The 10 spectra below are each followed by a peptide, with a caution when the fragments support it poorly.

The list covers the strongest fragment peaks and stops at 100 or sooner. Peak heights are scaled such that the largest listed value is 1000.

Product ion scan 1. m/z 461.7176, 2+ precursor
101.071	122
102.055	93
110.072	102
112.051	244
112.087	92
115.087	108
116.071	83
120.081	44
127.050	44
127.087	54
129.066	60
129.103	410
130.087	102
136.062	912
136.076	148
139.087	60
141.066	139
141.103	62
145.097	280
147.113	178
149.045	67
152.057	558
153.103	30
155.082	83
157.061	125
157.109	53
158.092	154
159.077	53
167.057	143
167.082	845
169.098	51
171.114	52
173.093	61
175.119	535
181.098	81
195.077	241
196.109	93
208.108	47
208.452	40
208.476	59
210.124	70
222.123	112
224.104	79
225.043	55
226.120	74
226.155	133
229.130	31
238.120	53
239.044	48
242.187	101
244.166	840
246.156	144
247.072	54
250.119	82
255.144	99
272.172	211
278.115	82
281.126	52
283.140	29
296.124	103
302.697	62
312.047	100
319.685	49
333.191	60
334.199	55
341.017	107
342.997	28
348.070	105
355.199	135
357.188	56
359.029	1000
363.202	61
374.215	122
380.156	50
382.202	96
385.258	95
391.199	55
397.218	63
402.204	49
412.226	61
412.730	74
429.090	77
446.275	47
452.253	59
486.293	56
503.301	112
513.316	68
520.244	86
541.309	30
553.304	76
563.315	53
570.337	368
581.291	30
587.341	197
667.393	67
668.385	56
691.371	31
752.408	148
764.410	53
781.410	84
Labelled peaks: 102.055 = imm(E); 129.103 = y1-H2O; 130.087 = y1-NH3; 141.066 = b2-H3PO4; 147.113 = y1; 226.155 = y2-H2O; 238.120 = b3-H3PO4; 239.044 = b2; 244.166 = y2; 355.199 = y3-H2O; 412.730 = precursor-H3PO4^2; 452.253 = b5-H3PO4; 486.293 = y4; 581.291 = b6-H3PO4; 587.341 = y5
Proposed peptides:
#1 AS(+79.97)PTLEPK (highly likely)
Protein match: Glycogenin (gnn, V5ILS6)

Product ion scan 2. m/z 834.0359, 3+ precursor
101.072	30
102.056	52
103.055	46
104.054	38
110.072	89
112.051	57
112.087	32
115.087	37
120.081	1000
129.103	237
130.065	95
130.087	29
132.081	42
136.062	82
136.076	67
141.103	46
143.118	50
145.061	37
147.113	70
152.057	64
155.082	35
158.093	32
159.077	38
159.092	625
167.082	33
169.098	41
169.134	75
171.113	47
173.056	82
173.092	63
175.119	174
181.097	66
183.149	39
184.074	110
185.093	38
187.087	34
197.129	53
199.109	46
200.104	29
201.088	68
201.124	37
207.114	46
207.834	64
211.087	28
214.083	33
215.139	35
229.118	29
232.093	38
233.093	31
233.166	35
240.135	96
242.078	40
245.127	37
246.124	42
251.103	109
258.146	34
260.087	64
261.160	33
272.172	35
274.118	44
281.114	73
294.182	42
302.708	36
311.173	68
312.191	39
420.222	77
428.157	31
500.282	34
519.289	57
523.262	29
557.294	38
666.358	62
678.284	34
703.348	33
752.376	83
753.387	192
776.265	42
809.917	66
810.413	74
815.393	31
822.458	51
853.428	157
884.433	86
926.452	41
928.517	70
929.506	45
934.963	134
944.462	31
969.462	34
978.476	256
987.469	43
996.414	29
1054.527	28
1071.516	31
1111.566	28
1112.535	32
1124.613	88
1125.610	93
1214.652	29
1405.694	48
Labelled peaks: 104.054 = imm(M); 112.087 = imm(R-NH3); 120.081 = imm(F); 136.076 = imm(Y); 143.118 = int GL-CO; 145.061 = a2; 155.082 = int PG; 158.093 = y1-NH3; 159.077 = int SA; 159.092 = imm(W); 171.113 = int GL; 173.056 = b2; 175.119 = y1; 232.093 = a3; 233.093 = int SY-H2O; 240.135 = int VSA-H2O; 242.078 = b3-H2O; 245.127 = y2-NH3; 246.124 = int SW-CO; 251.103 = int SY; 258.146 = int VSA; 260.087 = b3; 274.118 = int SW; 420.222 = y4; 428.157 = b4-H2O; 519.289 = y5; 666.358 = y6; 703.348 = y15-H3PO4^2; 753.387 = y7; 809.917 = y17-H3PO4^2; 810.413 = y17-H3PO4^2 isotope; 853.428 = y18-H3PO4^2; 884.433 = y8; 934.963 = y19-H3PO4^2; 978.476 = y20-H3PO4^2; 996.414 = b9; 1054.527 = y10; 1071.516 = y21-H3PO4^2; 1111.566 = y11; 1405.694 = y15-H3PO4
Proposed peptides:
#1 DGSWSYSGRPGS(+79.97)AGGLMSFVSASR via the M+1 peak (almost certain)
Protein match: Phospholipid-binding protein (NCU02026, Q1K923)

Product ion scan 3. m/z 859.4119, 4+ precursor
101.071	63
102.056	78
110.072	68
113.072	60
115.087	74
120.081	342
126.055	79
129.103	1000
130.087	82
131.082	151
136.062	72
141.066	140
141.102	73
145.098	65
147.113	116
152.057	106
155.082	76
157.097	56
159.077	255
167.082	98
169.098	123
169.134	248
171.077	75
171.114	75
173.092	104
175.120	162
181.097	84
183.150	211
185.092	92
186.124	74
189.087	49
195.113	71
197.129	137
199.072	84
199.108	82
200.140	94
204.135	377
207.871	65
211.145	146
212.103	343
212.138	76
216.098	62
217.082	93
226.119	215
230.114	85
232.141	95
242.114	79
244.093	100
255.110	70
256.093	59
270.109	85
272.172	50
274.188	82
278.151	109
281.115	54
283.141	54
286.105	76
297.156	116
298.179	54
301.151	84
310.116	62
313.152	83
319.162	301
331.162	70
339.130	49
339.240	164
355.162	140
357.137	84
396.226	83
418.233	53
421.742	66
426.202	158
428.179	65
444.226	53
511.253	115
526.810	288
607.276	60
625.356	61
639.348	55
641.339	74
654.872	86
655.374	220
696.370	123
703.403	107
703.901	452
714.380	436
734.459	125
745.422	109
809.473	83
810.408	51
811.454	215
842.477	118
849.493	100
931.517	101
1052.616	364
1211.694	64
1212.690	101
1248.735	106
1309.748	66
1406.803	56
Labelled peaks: nothing assigned
Proposed peptides: unknown

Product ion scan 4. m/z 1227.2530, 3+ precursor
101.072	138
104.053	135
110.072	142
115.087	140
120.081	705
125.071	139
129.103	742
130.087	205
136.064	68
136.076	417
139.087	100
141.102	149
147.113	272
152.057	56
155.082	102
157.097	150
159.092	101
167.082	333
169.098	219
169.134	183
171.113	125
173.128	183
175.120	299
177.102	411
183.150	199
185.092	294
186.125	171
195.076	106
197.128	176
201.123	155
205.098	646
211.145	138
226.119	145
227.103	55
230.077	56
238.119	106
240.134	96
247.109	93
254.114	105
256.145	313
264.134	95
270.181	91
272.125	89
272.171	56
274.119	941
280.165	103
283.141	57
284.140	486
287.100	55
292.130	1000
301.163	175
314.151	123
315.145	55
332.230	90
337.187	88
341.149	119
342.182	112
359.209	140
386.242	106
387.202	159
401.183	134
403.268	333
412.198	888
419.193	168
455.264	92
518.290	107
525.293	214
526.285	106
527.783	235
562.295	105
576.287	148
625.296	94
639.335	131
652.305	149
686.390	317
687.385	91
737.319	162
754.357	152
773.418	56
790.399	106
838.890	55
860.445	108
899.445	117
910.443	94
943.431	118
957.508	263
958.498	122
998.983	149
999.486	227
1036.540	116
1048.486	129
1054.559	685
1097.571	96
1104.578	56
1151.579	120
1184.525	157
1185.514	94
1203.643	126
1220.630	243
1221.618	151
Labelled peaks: 101.072 = imm(Q); 120.081 = imm(F); 129.103 = y1-H2O; 130.087 = y1-NH3; 147.113 = y1; 159.092 = imm(W); 177.102 = a2; 205.098 = b2; 264.134 = a3; 270.181 = int GVL; 272.125 = int DGV; 274.119 = b3-H2O; 287.100 = int NDG; 292.130 = b3; 332.230 = y3; 386.242 = y4-NH3; 387.202 = b4-H2O; 403.268 = y4; 412.198 = int PWQ; 419.193 = int PSFS; 518.290 = y5; 527.783 = y11^2; 562.295 = y12-H3PO4^2; 686.390 = y7; 754.357 = int PWQIND; 773.418 = y8; 838.890 = y17^2; 860.445 = y9; 957.508 = y10; 998.983 = y21-H3PO4^2; 999.486 = y21-H3PO4^2 isotope; 1036.540 = y11-H2O; 1054.559 = y11; 1220.630 = y13-H3PO4
Proposed peptides:
#1 GFSLPWQINDGVLGVPSFSPSSSPS(+79.97)PPSSPADAGKK via the M+2 peak (more likely than not)
#2 GFSLPWQINDGVLGVPSFSPSSS(+79.97)PSPPSSPADAGKK via the M+2 peak (less likely)

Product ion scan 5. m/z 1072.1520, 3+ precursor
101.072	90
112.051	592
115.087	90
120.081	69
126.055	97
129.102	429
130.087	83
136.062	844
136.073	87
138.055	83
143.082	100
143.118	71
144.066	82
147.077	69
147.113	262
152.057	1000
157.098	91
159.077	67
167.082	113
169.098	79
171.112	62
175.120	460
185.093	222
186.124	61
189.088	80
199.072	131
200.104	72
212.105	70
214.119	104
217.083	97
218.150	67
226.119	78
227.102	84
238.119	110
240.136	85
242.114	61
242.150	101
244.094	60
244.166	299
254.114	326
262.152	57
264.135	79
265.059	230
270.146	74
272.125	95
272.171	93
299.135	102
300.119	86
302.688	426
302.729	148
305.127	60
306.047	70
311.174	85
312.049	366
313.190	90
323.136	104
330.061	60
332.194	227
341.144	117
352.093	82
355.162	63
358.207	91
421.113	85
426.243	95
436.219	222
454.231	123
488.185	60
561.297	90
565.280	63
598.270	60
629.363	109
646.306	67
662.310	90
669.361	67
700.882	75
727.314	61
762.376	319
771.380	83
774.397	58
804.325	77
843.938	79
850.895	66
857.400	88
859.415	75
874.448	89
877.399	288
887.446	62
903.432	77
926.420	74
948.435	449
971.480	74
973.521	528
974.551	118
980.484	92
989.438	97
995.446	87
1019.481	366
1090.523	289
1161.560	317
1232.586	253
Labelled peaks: 101.072 = imm(Q); 129.102 = y1-H2O; 130.087 = y1-NH3; 147.113 = y1; 167.082 = b2-H3PO4; 214.119 = int AAA; 218.150 = y2; 242.150 = int AAV; 254.114 = b3-H3PO4; 265.059 = b2; 272.125 = int PSS; 313.190 = int AAVA; 332.194 = y3; 341.144 = b4-H3PO4; 352.093 = b3; 421.113 = b4-H2O; 454.231 = b5-H3PO4; 561.297 = y5; 762.376 = y7; 857.400 = y18-NH3^2; 877.399 = y8; 948.435 = y9; 1019.481 = y10; 1090.523 = y11; 1161.560 = y12; 1232.586 = y13
Proposed peptides:
#1 S(+79.97)PSSITTNDQDQKEQAAVAAAAADNSTQNAK via the M+2 peak (about even)
#2 SPSS(+79.97)ITTNDQDQKEQAAVAAAAADNSTQNAK via the M+2 peak (less likely)
#3 SPS(+79.97)SITTNDQDQKEQAAVAAAAADNSTQNAK via the M+2 peak (less likely)
#4 SPSSIT(+79.97)TNDQDQKEQAAVAAAAADNSTQNAK via the M+2 peak (less likely)
Protein match: Protein phosphatase 2C homolog 2 (NCU04600, V5INS2)

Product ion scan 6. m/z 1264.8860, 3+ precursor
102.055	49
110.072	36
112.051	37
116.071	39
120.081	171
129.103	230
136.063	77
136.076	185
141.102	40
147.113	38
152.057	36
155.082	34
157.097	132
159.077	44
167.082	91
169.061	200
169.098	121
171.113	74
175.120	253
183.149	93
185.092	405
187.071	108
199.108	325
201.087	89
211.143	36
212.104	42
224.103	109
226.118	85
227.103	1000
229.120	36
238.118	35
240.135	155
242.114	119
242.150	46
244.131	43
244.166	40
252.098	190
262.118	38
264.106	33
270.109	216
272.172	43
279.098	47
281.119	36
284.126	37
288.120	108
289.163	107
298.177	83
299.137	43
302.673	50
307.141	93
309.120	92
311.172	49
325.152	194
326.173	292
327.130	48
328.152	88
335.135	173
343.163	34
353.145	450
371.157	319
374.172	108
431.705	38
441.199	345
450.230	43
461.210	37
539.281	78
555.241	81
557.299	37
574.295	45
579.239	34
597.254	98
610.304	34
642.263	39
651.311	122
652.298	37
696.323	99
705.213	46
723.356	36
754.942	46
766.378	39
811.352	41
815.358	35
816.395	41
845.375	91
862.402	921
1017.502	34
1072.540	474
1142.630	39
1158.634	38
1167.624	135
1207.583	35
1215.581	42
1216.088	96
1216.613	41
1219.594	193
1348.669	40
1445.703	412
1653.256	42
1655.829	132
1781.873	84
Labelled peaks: 102.055 = a1; 110.072 = imm(H); 120.081 = imm(F); 159.077 = a2; 169.061 = b2-H2O; 175.120 = y1; 187.071 = b2; 226.118 = int AAT-H2O; 244.131 = int AAT; 270.109 = b3-H2O; 288.120 = b3; 299.137 = int PNS; 326.173 = int PEV; 328.152 = int TPE; 371.157 = b4-H2O; 374.172 = y7-H2O^2; 431.705 = y8^2; 441.199 = int PEVD; 450.230 = y4; 555.241 = int PEVDN; 597.254 = b6-H2O; 610.304 = y11^2; 651.311 = y6; 696.323 = b7-H2O; 723.356 = y13^2; 811.352 = b8-H2O; 845.375 = y8-NH3; 862.402 = y8; 1017.502 = y19-H3PO4^2; 1072.540 = y10; 1219.594 = y11; 1348.669 = y12; 1445.703 = y13; 1655.829 = y15; 1781.873 = y17-H3PO4
Proposed peptides:
#1 EGTTPEVDNSAAATDAEDHGS(+79.97)PLPEFPIPNSNSSTR via the M+2 peak (highly likely)
Protein match: ADF-H domain-containing protein (NCU00432, U9W3H7)

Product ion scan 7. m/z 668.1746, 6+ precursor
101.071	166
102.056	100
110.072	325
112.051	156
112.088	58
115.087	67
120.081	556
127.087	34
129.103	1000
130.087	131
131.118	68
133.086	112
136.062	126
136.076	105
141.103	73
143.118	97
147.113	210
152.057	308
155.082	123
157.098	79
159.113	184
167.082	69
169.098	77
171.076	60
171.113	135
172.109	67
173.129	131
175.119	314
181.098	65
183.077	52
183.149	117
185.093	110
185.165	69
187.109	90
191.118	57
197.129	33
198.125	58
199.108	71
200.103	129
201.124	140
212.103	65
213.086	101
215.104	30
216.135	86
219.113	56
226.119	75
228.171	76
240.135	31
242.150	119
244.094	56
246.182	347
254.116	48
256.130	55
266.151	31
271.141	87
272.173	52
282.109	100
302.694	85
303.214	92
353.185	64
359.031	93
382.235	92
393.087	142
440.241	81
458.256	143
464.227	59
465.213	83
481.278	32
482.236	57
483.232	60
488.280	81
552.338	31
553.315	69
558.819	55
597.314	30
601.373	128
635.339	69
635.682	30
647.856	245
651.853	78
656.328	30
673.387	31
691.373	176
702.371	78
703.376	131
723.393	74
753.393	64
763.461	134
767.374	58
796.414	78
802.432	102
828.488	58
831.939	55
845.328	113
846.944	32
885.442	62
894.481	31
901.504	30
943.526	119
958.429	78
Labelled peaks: 101.071 = a1; 102.056 = imm(E); 129.103 = y1-H2O; 130.087 = y1-NH3; 147.113 = y1; 172.109 = a2; 183.077 = b2-NH3; 200.103 = b2; 228.171 = y2-H2O; 246.182 = y2; 254.116 = b3-NH3; 271.141 = b3; 458.256 = y4; 482.236 = b5-H3PO4; 558.819 = y10^2; 597.314 = y17^3; 651.853 = y12^2; 673.387 = y6; 702.371 = y13^2; 703.376 = b14-H3PO4^2; 767.374 = b8-H3PO4; 796.414 = y15^2; 802.432 = y7; 846.944 = y16^2; 901.504 = y8
Proposed peptides:
#1 QAAQT(+79.97)VADVKSPVQQTKPSPAPTSTTADSKVESKPDVK via the M+2 peak (about even)
#2 QAAQTVADVKS(+79.97)PVQQTKPSPAPTSTTADSKVESKPDVK via the M+2 peak (less likely)
#3 QAAQTVADVKSPVQQTKPS(+79.97)PAPTSTTADSKVESKPDVK via the M+2 peak (less likely)
Protein match: LsmAD domain-containing protein (NCU05400, Q1K8R9)

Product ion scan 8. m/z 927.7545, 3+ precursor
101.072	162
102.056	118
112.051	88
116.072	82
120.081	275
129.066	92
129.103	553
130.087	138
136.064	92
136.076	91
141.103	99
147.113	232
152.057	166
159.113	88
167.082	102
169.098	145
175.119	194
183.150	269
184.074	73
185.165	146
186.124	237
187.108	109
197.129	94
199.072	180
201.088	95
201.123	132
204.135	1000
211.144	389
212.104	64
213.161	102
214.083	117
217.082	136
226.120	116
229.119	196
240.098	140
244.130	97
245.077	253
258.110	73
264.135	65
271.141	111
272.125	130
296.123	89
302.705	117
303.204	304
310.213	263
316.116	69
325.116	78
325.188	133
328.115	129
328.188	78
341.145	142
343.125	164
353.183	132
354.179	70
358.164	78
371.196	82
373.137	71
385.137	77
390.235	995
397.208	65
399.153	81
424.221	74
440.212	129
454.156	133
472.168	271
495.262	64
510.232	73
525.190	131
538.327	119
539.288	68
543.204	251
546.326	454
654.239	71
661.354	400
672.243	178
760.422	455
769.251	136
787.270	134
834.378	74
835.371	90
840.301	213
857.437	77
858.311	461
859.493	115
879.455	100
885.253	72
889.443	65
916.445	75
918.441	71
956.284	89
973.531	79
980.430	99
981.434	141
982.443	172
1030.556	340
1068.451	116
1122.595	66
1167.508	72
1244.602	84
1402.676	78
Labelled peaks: 101.072 = imm(Q); 102.056 = imm(E); 129.103 = y1-H2O; 130.087 = y1-NH3; 141.103 = int AP-CO; 147.113 = y1; 169.098 = int AP; 183.150 = int PL-CO; 185.165 = int LV-CO; 186.124 = y2-H2O; 187.108 = y2-NH3; 201.088 = int EA; 201.123 = int LD-CO; 204.135 = y2; 211.144 = int PL; 213.161 = int LV; 214.083 = b3-H3PO4; 217.082 = int ED-CO; 226.120 = int GVS-H2O; 229.119 = int LD; 240.098 = int EQ-H2O; 244.130 = int GVS; 245.077 = int ED; 258.110 = int EQ; 271.141 = int GNV; 272.125 = int VDG; 303.204 = y3; 310.213 = int PLV; 316.116 = int AED; 328.188 = int VLD; 343.125 = b4-H3PO4; 358.164 = int LDE; 371.196 = int VVDG; 373.137 = int DEQ; 390.235 = y4; 397.208 = int DAPL; 472.168 = b5-H3PO4; 538.327 = int PLVLD; 543.204 = b6-H3PO4; 546.326 = y6; 661.354 = y7; 672.243 = b7-H3PO4; 760.422 = y8; 787.270 = b8-H3PO4; 858.311 = b9-H3PO4; 859.493 = y9; 885.253 = b8; 956.284 = b9; 973.531 = y10; 1030.556 = y11; 1068.451 = b11-H3PO4; 1402.676 = y14
Proposed peptides:
#1 SGS(+79.97)EEAEDAPLVLDEQGNVVDGVSVGK via the M+1 peak (about even)
#2 S(+79.97)GSEEAEDAPLVLDEQGNVVDGVSVGK via the M+1 peak (about even)
Protein match: DUF4604 domain-containing protein (NCU05688, Q7SBQ0)

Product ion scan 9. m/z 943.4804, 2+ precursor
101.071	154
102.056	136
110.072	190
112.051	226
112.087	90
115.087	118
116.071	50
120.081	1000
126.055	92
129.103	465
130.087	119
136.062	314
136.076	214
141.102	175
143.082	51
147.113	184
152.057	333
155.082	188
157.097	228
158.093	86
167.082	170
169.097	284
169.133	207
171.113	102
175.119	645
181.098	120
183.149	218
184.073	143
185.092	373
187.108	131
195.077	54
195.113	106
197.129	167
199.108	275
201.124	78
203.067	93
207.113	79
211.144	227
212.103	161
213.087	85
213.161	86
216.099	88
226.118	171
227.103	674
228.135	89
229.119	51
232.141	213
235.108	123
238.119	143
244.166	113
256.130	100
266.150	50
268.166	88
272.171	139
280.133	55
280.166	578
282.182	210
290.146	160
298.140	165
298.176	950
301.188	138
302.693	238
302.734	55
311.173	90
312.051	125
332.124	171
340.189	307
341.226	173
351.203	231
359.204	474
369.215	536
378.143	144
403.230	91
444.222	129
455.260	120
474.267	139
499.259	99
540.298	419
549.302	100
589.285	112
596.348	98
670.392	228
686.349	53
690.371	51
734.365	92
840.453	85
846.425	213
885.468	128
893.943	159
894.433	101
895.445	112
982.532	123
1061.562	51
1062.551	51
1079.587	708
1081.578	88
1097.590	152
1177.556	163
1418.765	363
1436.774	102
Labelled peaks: 102.056 = imm(E); 112.087 = imm(R-NH3); 157.097 = a2; 158.093 = y1-NH3; 167.082 = b2-H2O; 175.119 = y1; 185.092 = b2; 280.166 = b3-H2O; 282.182 = int PLA; 298.140 = int APE; 298.176 = b3; 340.189 = int PEL; 351.203 = b4-H2O; 359.204 = y3; 369.215 = b4; 499.259 = y5-H3PO4; 540.298 = y11-H3PO4^2; 589.285 = y11^2; 982.532 = y10-H3PO4; 1079.587 = y11-H3PO4; 1177.556 = y11; 1418.765 = y14-H3PO4
Proposed peptides:
#1 SPLAPELPPSSVIAS(+79.97)PSR via the M+1 peak (highly likely)
Protein match: Protein stu-1 (stu-1, Q7S9L2)

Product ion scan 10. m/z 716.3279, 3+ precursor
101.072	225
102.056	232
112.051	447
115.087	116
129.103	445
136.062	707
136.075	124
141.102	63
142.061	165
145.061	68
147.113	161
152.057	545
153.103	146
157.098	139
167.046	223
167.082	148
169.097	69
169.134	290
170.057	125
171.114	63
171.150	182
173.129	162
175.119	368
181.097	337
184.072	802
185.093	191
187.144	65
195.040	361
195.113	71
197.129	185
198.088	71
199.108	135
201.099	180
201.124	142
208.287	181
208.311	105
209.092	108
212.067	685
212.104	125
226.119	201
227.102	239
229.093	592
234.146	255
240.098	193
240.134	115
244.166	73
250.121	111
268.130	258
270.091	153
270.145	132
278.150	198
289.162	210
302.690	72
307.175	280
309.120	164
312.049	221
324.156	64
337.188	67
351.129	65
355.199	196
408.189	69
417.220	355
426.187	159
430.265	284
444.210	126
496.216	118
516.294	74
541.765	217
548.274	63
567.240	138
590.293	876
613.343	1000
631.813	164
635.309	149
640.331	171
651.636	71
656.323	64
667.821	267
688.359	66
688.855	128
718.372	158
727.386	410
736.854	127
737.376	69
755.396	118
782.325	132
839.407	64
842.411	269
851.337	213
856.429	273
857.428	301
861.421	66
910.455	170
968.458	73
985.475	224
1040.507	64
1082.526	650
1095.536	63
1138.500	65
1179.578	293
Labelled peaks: 101.072 = imm(Q); 102.056 = imm(E); 175.119 = y1; 201.099 = a2; 212.067 = b2-NH3; 229.093 = b2; 289.162 = y2; 307.175 = y5^2; 309.120 = b3-NH3; 324.156 = int PPE; 417.220 = y3; 444.210 = int PSTSA; 496.216 = b5-H2O; 516.294 = y4; 541.765 = y9^2; 567.240 = int PPEEN; 590.293 = y10^2; 613.343 = y5; 631.813 = y11-H3PO4^2; 688.359 = y12-H3PO4^2; 688.855 = y12-H3PO4^2 isotope; 727.386 = y6; 839.407 = y7-NH3; 856.429 = y7; 857.428 = y7 isotope; 861.421 = y16-H3PO4^2; 985.475 = y8; 1082.526 = y9; 1179.578 = y10
Proposed peptides:
#1 NNPSTSALT(+79.97)PPEENPVQNR via the M+2 peak (highly likely)
Protein match: Myb/SANT-like domain-containing protein (NCU04954, Q7S3R3)

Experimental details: The specimen is from Neurospora crassa. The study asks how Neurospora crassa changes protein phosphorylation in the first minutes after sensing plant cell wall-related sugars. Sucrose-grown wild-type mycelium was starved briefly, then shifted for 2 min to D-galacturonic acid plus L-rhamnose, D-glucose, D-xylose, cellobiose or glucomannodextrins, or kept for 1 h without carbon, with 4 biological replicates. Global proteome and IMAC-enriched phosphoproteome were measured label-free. For digestion, trypsin was used. Mass spectrometer used: Q Exactive.